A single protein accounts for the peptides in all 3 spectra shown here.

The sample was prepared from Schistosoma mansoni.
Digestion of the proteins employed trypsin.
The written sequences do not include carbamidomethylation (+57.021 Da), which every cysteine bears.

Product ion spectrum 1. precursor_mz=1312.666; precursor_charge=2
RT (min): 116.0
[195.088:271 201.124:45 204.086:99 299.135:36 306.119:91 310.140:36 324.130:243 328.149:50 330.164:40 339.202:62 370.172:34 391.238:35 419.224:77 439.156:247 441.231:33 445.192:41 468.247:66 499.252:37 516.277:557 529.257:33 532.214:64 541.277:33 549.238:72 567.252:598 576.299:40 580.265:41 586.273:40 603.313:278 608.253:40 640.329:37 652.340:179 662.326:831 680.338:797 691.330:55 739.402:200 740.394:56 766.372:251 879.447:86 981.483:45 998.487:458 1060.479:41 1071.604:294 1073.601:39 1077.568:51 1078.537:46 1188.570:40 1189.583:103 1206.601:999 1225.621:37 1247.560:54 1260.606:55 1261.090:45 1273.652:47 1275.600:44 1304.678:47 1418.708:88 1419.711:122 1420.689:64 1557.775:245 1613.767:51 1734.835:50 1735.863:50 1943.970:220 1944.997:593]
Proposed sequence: GHEDKIPISIDNVPETIYSPSNAK (prob. 99%)
Annotation:
- 195.088: b(2)
- 201.124: y(2)-NH3
- 299.135: internal PSN
- 306.119: b(3)-H2O
- 310.140: internal PET-H2O
- 324.130: b(3)
- 328.149: internal PET
- 370.172: internal PSNA
- 419.224: y(4)
- 439.156: b(4)
- 441.231: internal PETI
- 499.252: y(5)-NH3
- 516.277: y(5)
- 549.238: b(5)-H2O
- 567.252: b(5)
- 603.313: y(6)
- 640.329: internal PISIDN
- 652.340: a(6)
- 662.326: b(6)-H2O
- 680.338: b(6)
- 691.330: internal PETIYS
- 766.372: y(7)
- 879.447: y(8)
- 1189.583: y(11)-NH3
- 1206.601: y(11)
- 1419.711: y(13)
- 1734.835: y(16)
- 1944.997: y(18)

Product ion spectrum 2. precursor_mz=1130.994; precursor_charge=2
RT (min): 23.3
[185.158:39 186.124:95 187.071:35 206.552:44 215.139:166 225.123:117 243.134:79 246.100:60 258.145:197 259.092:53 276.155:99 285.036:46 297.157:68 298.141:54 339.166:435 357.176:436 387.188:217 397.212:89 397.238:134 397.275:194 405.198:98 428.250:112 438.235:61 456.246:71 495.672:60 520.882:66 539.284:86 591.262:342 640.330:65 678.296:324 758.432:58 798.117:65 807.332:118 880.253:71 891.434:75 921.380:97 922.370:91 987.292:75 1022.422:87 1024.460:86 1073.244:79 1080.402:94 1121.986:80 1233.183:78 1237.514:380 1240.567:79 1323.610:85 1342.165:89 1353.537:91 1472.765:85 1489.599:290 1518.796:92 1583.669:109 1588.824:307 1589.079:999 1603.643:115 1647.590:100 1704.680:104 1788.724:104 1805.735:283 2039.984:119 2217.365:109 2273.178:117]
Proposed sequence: ELNVTTNHDSQTNESGEEEK (prob. 99%)
Annotation:
- 187.071: internal GE
- 215.139: a(2)
- 225.123: b(2)-H2O
- 243.134: b(2)
- 258.145: y(2)-H2O
- 259.092: internal EE
- 276.155: y(2)
- 339.166: b(3)-H2O
- 357.176: b(3)
- 387.188: y(3)-H2O
- 405.198: y(3)
- 428.250: a(4)
- 438.235: b(4)-H2O
- 456.246: b(4)
- 539.284: b(5)-H2O
- 591.262: y(5)
- 640.330: b(6)-H2O
- 678.296: y(6)
- 807.332: y(7)
- 891.434: b(8)-H2O
- 921.380: y(8)
- 1022.422: y(9)
- 1024.460: b(9)
- 1121.986: prec-H2O^2+
- 1237.514: y(11)
- 1489.599: y(13)
- 1583.669: b(14)
- 1603.643: y(14)
- 1704.680: y(15)
- 1788.724: y(16)-NH3
- 1805.735: y(16)

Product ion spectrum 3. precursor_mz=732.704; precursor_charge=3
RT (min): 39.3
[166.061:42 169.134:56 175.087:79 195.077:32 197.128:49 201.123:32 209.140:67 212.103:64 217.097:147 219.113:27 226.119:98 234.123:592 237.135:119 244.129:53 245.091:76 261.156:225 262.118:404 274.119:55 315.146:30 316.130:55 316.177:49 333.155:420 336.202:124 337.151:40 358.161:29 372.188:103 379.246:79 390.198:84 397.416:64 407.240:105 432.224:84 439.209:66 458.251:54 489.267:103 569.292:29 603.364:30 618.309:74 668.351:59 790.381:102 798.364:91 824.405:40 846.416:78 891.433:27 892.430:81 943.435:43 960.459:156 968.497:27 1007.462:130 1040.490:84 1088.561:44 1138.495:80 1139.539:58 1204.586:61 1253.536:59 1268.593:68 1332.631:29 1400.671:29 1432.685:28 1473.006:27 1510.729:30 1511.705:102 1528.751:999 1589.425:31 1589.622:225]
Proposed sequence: NFAVVHPVEDKNDLEVENK (prob. 99%)
Annotation:
- 169.134: internal PV-CO
- 197.128: internal PV
- 209.140: internal VH-CO
- 219.113: internal FA
- 234.123: a(2)
- 237.135: internal VH
- 244.129: y(2)-NH3
- 245.091: b(2)-NH3
- 261.156: y(2)
- 262.118: b(2)
- 315.146: b(3)-H2O
- 316.130: b(3)-NH3
- 333.155: b(3)
- 336.202: internal VVH
- 358.161: internal DLE
- 372.188: y(3)-H2O
- 390.198: y(3)
- 407.240: internal AVVH
- 432.224: b(4)
- 489.267: y(4)
- 569.292: internal PVEDK
- 618.309: y(5)
- 668.351: b(6)
- 824.405: y(14)-H2O^2+
- 846.416: y(7)
- 943.435: y(8)-NH3
- 960.459: y(8)
- 1088.561: y(9)
- 1332.631: y(11)
- 1510.729: y(13)-H2O
- 1528.751: y(13)

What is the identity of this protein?
serine--tRNA ligase (G4VIZ9).

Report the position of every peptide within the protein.
ELNVTTNHDSQTNESGEEEK (256-275), GHEDKIPISIDNVPETIYSPSNAK (481-504), NFAVVHPVEDKNDLEVENK (567-585).

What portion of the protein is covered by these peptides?
The sequence coverage is 63 of 619 residues, equal to 10%.